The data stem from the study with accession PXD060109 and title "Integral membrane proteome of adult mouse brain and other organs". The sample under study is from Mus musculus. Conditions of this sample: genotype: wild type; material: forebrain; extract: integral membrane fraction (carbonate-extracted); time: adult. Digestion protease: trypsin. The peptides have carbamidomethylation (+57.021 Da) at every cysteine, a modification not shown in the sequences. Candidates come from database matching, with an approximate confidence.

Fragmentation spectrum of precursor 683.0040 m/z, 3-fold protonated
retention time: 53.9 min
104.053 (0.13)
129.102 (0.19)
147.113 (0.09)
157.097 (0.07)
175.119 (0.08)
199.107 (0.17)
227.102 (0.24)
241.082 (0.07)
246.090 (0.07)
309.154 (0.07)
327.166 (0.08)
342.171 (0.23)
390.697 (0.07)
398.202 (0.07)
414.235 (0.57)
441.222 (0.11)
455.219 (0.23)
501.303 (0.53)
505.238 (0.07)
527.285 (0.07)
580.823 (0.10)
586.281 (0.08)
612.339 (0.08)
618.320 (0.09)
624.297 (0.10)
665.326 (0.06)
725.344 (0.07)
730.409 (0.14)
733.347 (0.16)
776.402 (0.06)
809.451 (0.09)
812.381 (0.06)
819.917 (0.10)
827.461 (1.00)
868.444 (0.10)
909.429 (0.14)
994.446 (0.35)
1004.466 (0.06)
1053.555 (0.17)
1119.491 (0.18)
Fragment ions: 147.113 [y1]; 501.303 [y5]; 730.409 [y7]; 827.461 [y8]; 414.235 [y8++]; 1053.555 [y10]; 527.285 [y10++]; 776.402 [y15++]; 819.917 [y16++]; 868.444 [y17++]; 241.082 [b2]; 725.344 [b7]; 994.446 [b10]; 129.102 [y1-H2O]; 612.339 [y6-NH3]; 809.451 [y8-H2O]; 199.107 [internal-PT]; 227.102 [internal-PE]; 309.154 [internal-PTQ-H2O]; 327.166 [internal-PTQ]; 398.202 [internal-KGPD]
Top hit: [Gln->pyro-Glu]-QEAPSTKGPDPEPTQPGTVK
Confidence in the match: firm, 99%
Modifications: cyclisation to pyroglutamate on the N-terminus; Elemental formula: C88H139N23O33; Monoisotopic mass: 2045.9906 Da; Precursor error: -0.2 ppm; Share of listed intensity explained: 67%; Backbone bonds with an ion: 10 of 19; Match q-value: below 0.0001; Protein: Neural cell adhesion molecule 1 (Ncam1, P13595); Location: 975-994; Neutral mass: 2045.990 Da; Residues whose order the peaks leave open: Q1-E2, T6-K7, G8-D10, P11-E12, T14-Q15, P16-V19